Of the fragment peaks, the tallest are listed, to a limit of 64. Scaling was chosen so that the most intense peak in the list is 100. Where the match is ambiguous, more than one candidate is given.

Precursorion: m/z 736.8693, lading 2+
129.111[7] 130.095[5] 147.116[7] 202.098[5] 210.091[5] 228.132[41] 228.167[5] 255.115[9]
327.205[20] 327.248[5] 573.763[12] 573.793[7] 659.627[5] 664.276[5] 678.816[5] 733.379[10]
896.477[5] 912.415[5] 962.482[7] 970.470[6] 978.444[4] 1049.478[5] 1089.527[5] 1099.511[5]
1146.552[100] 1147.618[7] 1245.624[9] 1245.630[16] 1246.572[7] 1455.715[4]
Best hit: VQVPSGSVTDEQAR
Match probability: 90%
Could also be: -
Modifications: none; Formula: C60H101N19O24; Monoisotopic mass: 1471.7267 Da; Precursor mass error: -1.8 ppm; Explained intensity: 63%; Backbone bonds with an ion: 5 of 13; Protein match: Chromatin-modifying protein 1a (T265_11150, A0A074ZYK7); Order not fixed by the main ion series: V1-Q2, S5-D10, Q12-R14
Fragment assignments:
1146.55	y11
228.13	b2
327.21	b3
573.76	y11(2+)
1245.62	y12
129.11	R immonium
970.47	b10
678.82	y13-NH3(2+)
1049.48	y10
1099.51	b11

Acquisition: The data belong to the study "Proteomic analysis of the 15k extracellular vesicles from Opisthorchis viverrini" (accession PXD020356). Organism of origin: Opisthorchis viverrini. Sample details: material: extracellular vesicles pelleting at 15,000 g (microvesicles); extract: EV cargo (luminal) proteins. The enzyme used for digestion was trypsin. The peptides were measured on TripleTOF 6600.